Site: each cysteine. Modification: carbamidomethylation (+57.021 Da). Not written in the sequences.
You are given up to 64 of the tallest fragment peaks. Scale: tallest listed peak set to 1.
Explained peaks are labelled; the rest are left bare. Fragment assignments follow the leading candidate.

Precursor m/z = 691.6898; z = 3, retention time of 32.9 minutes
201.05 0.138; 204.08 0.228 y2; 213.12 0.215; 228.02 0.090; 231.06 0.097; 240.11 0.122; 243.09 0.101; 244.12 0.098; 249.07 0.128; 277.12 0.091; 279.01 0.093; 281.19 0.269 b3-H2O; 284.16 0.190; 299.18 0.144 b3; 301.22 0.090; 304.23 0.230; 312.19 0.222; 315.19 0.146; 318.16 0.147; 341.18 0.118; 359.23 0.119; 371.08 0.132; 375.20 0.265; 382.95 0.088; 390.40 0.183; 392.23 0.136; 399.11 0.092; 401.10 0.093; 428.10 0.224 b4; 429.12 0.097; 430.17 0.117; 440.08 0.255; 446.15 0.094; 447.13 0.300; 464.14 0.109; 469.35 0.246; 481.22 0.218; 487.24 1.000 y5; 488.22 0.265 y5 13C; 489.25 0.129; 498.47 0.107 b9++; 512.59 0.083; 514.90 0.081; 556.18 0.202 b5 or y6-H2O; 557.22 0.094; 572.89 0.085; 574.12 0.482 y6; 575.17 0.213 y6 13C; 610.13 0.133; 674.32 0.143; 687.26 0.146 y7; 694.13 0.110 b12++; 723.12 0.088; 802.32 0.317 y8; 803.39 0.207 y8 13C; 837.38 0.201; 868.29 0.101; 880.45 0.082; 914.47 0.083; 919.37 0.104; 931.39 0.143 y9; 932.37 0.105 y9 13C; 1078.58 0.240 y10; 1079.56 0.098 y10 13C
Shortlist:
1. GKLEKPDVQFEDISPGEGK, 99%
Modified residues: none
Precursor error: +2.4 ppm
Matched intensity: 42%
Bond coverage: 9 of 18
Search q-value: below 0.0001
Protein match: Putative Rieske 2Fe-2S iron-sulfur protein YhfW (yhfW, O07622)
Order taken from the database: G1-L3, K5-Q9, P15-E17, G18-K19

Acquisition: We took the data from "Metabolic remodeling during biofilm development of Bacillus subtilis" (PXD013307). The sample was prepared from Bacillus subtilis subsp. subtilis NCIB 3610 = ATCC 6051 = DSM 10. Conditions of this sample: strain: NCIB 3610; material: pellicle biofilm cells; time: 32 h. The peptides come from proteins digested with trypsin. The experiment used HCD for fragmentation. The fragment scans are low resolution (about ±0.5 m/z).